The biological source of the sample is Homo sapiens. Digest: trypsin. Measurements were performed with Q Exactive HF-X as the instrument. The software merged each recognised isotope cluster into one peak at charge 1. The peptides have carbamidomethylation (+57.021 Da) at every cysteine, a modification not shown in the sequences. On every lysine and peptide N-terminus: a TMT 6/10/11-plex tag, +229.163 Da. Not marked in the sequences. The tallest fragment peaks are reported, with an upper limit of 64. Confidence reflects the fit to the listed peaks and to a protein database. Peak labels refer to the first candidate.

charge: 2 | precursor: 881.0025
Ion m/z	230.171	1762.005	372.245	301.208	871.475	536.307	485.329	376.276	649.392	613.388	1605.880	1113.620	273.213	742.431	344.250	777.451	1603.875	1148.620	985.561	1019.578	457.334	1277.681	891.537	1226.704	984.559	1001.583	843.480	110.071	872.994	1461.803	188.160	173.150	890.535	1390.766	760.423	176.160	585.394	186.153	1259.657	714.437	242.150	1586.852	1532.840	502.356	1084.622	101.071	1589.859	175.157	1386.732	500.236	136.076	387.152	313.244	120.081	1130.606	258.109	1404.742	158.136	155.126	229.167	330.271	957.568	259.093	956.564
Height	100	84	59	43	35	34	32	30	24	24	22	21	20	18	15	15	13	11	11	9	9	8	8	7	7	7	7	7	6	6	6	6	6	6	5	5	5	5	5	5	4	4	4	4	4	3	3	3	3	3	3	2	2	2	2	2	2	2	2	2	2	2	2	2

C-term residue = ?
Lysine (K).

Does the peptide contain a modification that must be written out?
No.

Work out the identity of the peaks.
mz,ion
376.276,y1 +K
536.307,y2 +C
649.392,y3 +L
777.451,y4 +Q
890.535,y5 +L
1019.578,y6 +E
1148.620,y7 +E
301.208,b1 +A
372.245,b2 +A
485.329,b3 +L
613.388,b4 +Q
742.431,b5 +E
871.475,b6 +E
984.559,b7 +L
760.423,y4-NH3
1130.606,y7-H2O
1259.657,y8-NH3
273.213,a1
344.250,a2
457.334,a3
585.394,a4
714.437,a5
843.480,a6
956.564,a7
242.150,int. LQ
258.109,int. QE
259.093,int. EE
387.152,int. QEE
500.236,int. LQEE
101.071,immonium Q
230.171,whole tag
957.568,a7 iso1

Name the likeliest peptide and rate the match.
AALQEELQLCK, probability 99%

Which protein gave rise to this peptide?
Fatty acid synthase (FASN, P49327), residues 1132 to 1142.

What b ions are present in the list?
b1, b2, b3, b4, b5, b6 and b7.

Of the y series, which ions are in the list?
y1, y2, y3, y4, y5, y6 and y7.

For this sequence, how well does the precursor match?
Error -0.2 ppm vs. calculated m/z 881.0027.